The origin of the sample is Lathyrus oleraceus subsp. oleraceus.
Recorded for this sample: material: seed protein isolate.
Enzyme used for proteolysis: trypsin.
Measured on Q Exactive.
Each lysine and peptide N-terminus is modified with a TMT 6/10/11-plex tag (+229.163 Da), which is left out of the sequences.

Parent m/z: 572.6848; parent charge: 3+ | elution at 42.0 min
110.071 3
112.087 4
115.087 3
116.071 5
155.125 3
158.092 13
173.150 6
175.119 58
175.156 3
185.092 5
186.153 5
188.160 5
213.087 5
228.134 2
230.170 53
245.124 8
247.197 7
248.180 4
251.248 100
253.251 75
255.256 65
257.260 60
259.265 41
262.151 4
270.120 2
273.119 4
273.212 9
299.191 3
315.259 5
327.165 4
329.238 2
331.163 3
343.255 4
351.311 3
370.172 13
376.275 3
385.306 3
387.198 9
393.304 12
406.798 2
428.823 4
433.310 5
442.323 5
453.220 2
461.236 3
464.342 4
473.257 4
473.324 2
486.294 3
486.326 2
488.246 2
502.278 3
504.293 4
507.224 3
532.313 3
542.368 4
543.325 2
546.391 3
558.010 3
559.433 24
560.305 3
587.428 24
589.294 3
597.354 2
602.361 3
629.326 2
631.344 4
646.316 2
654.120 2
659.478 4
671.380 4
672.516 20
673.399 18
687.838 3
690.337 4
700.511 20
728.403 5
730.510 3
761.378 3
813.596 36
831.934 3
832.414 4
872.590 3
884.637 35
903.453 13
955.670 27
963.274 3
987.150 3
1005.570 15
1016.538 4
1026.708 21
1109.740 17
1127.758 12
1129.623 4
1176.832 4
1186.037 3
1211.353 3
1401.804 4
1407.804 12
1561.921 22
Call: KLLAAATTTPDR [high]
Elemental formula: C70[13C]8H136N18[15N]2O22
Precursor error: -1.2 ppm
Intensity explained: 39%
Precursor neutral mass: 1715.033 Da
Ions assigned: imm. R-NH3 112.087, y1-NH3 158.092, y1 175.119, whole tag 230.170, y2-NH3 273.119, y3-NH3 370.172, y3 387.198, y4 488.246, a1 559.433, b1 587.428, y5 589.294, a2 672.516, y6 690.337, b2 700.511, y7 761.378, b3 813.596, y8 832.414, b4 884.637, y9 903.453, b5 955.670, y10 1016.538, b6 1026.708, b7-H2O 1109.740, b7 1127.758, y11 1129.623